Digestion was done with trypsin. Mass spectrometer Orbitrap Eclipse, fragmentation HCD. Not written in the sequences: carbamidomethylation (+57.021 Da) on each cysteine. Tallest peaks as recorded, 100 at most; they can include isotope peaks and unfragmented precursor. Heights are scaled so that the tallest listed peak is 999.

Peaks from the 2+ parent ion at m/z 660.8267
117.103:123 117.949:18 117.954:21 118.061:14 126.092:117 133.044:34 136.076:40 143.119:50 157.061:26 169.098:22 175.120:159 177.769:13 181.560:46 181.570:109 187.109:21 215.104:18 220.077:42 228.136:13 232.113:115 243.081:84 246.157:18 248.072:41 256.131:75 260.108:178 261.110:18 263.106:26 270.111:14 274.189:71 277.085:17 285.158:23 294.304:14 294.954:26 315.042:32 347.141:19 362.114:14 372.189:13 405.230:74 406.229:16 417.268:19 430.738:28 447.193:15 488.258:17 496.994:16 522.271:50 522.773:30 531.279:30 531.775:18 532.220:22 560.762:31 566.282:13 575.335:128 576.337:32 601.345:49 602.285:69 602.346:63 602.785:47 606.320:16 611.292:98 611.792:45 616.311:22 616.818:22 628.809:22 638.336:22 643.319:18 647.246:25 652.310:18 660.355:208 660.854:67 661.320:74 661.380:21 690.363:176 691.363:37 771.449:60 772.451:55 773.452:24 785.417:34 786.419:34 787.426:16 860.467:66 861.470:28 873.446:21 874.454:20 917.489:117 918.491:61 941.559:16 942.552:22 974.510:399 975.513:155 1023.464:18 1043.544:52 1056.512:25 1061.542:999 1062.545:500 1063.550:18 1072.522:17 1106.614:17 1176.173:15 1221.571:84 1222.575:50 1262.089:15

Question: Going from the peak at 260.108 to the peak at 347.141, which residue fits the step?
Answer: Gap: 87.033 | Match: serine (S) | Residue mass: 87.032

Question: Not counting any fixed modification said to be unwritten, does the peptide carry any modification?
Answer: Yes, the peptide has acetylation on K6 and acetylation on K8.

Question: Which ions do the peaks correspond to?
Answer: 175.12 y1+ +R; 274.19 y2+ +V; 405.23 y3+ +M; 575.34 y4+ +K[Acetyl]; 690.36 y5+ +D; 860.47 y6+ +K[Acetyl]; 430.74 y6++; 917.49 y7+ +G; 974.51 y8+ +G; 1061.54 y9+ +S; 531.28 y9++; 1221.57 y10+ +C; 611.29 y10++; 260.11 b2+ +VC; 347.14 b3+ +S; 1043.54 y9-H2O+; 522.27 y9-H2O++; 602.29 y10-H2O++; 232.11 a2+; 652.31 p-NH3++; 220.08 int. CS-CO; 228.14 int. GK[Acetyl]; 248.07 int. CS; 285.16 int. GGK[Acetyl]; 362.11 int. CSGG; 372.19 int. SGGK[Acetyl]; 126.09 immonium K(ac)-NH3; 133.04 immonium C(cam); 143.12 immonium K(ac); 261.11 b2+ isotope; 406.23 y3+ isotope; 522.77 y9-H2O++ isotope; 531.78 y9++ isotope; 576.34 y4+ isotope; 602.79 y10-H2O++ isotope; 611.79 y10++ isotope; 691.36 y5+ isotope; 861.47 y6+ isotope; 918.49 y7+ isotope; 975.51 y8+ isotope; 1062.55 y9+ isotope; 1063.55 y9+ 2nd isotope; 1222.58 y10+ isotope

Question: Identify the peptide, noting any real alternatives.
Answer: VCSGGK[Acetyl]DK[Acetyl]MVR, probability 90%

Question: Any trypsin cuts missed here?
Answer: It has none.

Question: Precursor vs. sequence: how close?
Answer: Referenced to the computed m/z of 660.8236, the error is +4.7 ppm.

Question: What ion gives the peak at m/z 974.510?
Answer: Peak at m/z 974.510, assigned y8+: the last 8 residues (GGKDKMVR), charge 1+.